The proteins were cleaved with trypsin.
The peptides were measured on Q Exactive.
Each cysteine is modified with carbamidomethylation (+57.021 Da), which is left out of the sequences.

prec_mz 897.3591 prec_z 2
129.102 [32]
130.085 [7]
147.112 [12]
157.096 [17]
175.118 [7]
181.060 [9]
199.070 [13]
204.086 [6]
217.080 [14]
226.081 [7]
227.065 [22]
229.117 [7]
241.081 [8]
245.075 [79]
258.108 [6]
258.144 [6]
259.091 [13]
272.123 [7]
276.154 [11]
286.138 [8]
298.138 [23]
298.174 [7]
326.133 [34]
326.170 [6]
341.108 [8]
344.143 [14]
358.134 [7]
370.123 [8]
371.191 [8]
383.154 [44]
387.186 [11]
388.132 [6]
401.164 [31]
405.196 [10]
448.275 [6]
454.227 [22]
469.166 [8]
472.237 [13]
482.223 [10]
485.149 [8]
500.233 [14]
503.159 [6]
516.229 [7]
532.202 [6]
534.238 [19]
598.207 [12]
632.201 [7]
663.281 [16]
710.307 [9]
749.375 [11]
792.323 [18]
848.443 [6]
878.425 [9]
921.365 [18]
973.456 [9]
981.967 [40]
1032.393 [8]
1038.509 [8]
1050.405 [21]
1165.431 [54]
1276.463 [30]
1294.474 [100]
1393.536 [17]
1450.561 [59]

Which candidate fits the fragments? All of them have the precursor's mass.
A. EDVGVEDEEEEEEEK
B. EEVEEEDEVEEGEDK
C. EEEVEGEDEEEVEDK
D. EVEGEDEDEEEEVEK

Selected: A, EDVGVEDEEEEEEEK. Matched b and y ion counts: 16 for A, 2 for B, 3 for C and 3 for D.

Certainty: 0.99
Ion assignments: {"147.112": "y1", "276.154": "y2", "405.196": "y3", "534.238": "y4", "663.281": "y5", "792.323": "y6", "921.365": "y7", "1050.405": "y8", "1165.431": "y9", "1294.474": "y10", "1393.536": "y11", "1450.561": "y12", "245.075": "b2", "344.143": "b3", "401.164": "b4", "500.233": "b5", "129.102": "y1-H2O", "130.085": "y1-NH3", "258.144": "y2-H2O", "387.186": "y3-H2O", "516.229": "y4-H2O", "1032.393": "y8-H2O", "1276.463": "y10-H2O", "227.065": "b2-H2O", "326.133": "b3-H2O", "383.154": "b4-H2O", "482.223": "b5-H2O", "217.080": "a2", "472.237": "a5", "157.096": "int(VG)", "229.117": "int(VE)", "241.081": "int(EE-H2O)", "259.091": "int(EE)", "272.123": "int(DVG)", "286.138": "int(GVE)", "370.123": "int(EEE-H2O)", "371.191": "int(DVGV)", "388.132": "int(EEE)", "503.159": "int(EDEE)"}